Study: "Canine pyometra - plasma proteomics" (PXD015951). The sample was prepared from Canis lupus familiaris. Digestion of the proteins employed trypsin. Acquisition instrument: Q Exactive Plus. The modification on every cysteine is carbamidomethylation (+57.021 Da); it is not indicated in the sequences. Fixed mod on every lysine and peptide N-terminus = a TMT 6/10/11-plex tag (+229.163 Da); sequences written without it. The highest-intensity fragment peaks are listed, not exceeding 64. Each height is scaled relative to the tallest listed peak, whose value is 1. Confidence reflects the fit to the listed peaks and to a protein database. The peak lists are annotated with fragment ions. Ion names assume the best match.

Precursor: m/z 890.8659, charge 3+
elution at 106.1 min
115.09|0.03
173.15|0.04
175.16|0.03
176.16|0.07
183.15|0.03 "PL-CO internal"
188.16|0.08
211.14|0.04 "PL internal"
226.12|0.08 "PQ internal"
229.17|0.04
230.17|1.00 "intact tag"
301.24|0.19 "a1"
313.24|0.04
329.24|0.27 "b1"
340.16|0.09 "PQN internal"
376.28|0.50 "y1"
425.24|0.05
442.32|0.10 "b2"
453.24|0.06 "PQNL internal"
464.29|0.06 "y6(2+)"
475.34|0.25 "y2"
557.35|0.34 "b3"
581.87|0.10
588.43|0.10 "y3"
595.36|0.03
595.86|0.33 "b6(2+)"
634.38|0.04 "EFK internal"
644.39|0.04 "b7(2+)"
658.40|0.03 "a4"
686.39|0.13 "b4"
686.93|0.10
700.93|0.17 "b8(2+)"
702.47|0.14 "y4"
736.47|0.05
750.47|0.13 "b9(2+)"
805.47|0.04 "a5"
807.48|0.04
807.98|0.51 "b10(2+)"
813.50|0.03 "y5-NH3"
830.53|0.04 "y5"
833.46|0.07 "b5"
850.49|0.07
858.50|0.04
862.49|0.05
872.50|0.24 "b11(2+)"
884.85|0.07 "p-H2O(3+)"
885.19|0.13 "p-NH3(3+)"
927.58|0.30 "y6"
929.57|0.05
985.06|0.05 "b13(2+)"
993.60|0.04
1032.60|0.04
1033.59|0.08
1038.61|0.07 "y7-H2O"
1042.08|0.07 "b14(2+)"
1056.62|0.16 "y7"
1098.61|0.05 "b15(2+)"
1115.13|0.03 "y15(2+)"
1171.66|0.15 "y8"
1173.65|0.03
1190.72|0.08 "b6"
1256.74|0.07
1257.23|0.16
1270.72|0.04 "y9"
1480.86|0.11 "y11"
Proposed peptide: VLDEFKPLVDEPQNLVK [0.99]
Chemical formula: C115[13C]12H207N24[15N]3O34; Mass error: +5.5 ppm; Order not fixed by the main ion series: none